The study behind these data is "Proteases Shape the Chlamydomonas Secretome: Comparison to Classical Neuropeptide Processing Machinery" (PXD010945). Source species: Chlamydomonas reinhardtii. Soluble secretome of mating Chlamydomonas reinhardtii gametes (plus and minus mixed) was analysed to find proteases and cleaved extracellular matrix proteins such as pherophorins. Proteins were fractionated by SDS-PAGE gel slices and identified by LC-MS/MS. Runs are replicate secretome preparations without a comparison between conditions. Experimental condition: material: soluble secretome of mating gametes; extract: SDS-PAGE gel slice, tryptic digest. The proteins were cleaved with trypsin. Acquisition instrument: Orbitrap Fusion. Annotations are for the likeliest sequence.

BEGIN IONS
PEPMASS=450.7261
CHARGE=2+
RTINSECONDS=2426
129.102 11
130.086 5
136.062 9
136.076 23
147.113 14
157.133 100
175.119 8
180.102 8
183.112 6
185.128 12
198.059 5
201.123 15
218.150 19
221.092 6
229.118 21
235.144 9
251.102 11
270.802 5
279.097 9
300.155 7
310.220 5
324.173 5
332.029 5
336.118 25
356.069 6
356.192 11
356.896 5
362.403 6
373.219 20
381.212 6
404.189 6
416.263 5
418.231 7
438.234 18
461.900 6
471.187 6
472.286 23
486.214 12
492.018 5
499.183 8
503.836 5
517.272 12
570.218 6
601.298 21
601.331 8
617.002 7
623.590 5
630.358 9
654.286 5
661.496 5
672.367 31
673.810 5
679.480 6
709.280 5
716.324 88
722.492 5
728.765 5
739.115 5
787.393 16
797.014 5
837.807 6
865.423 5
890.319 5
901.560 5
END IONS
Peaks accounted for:
147.113 → y1
218.150 → y2
381.212 → y3
438.234 → y4
601.298 → y5
716.324 → y6
185.128 → b2
300.155 → b3
129.102 → y1-H2O
130.086 → y1-NH3
201.123 → y2-NH3
157.133 → a2
221.092 → internal-YG
229.118 → internal-ID
251.102 → internal-DY-CO
279.097 → internal-DY
336.118 → internal-DYG
499.183 → internal-DYGY
136.076 → Y immonium
Possible sequences:
- AIDYGYAK, high
Calculated monoisotopic mass: 899.4389 Da
Precursor mass error: -1.4 ppm
Bond coverage: 6 of 7
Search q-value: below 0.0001
From protein: Subtilase-like serine protease (VLE, A9ZNH0)
Residues: 344-351
Observed mass: 899.438 Da
Order not fixed by the main ion series: A1-I2